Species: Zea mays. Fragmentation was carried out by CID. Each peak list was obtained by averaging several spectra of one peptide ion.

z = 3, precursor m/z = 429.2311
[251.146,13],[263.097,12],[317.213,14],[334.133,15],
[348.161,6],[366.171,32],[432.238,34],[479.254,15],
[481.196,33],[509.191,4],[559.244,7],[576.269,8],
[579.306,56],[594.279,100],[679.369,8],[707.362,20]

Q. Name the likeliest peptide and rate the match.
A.
1) LHDLDIFDAVK (confidence 0.99)

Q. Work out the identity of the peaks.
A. 251.146 = b2+ | 263.097 = int FD | 317.213 = y3+ | 334.133 = int FDA | 348.161 = b3-H2O+ | 366.171 = b3+ | 432.238 = y4+ | 479.254 = b4+ | 481.196 = int HDLD | 576.269 = b5-H2O+ | 579.306 = y5+ | 594.279 = b5+ | 679.369 = a6+ | 707.362 = b6+

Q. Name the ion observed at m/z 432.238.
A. Assignment for m/z 432.238: y4+, i.e. the last 4 residues (DAVK), charge 1+.

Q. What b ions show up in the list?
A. b2, b3, b4, b5 and b6.